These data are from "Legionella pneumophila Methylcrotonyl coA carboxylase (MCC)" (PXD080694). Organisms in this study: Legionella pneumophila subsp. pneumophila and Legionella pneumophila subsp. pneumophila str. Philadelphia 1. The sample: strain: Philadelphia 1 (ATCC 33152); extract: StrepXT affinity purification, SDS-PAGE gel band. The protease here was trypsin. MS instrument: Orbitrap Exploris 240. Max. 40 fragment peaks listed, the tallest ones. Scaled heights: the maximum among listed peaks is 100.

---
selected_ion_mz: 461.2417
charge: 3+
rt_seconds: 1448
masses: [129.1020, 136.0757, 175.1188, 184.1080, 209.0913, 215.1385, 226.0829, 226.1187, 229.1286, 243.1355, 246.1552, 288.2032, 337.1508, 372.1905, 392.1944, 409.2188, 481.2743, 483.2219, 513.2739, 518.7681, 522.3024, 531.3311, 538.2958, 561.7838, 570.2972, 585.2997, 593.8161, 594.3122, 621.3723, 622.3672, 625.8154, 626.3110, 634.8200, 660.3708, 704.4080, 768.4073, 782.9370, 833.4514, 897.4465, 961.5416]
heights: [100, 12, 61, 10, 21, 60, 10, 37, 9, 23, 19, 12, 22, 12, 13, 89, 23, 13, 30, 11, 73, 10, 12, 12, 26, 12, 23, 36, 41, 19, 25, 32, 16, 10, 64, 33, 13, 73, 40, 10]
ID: IENKEM(ox)VIYAR [confident, 99%]
Modified residues: oxidation on M6
Molecular formula: C60H100N16O19S
Precursor mass error: -2.8 ppm
Share of listed intensity explained: 69%
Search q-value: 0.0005
From protein: Biotin carboxylase (lpg1829, Q5ZUG9)
Measured neutral mass: 1380.703 Da
Residues the ladder does not order: none
Identified fragments: 136.0757 (imm(Y)); 175.1188 (y1); 215.1385 (a2); 229.1286 (y2-NH3); 243.1355 (b2); 246.1552 (y2); 372.1905 (int(ENK)); 392.1944 (y3-NH3); 409.2188 (y3); 481.2743 (y8-CH4SO++); 513.2739 (y8++); 522.3024 (y4); 538.2958 (y9-CH4SO++); 561.7838 (y9-NH3++); 570.2972 (y9++); 621.3723 (y5); 625.8154 (y10-H2O++); 626.3110 (y10-NH3++); 634.8200 (y10++); 704.4080 (y6-CH4SO); 768.4073 (y6); 833.4514 (y7-CH4SO); 897.4465 (y7); 961.5416 (y8-CH4SO)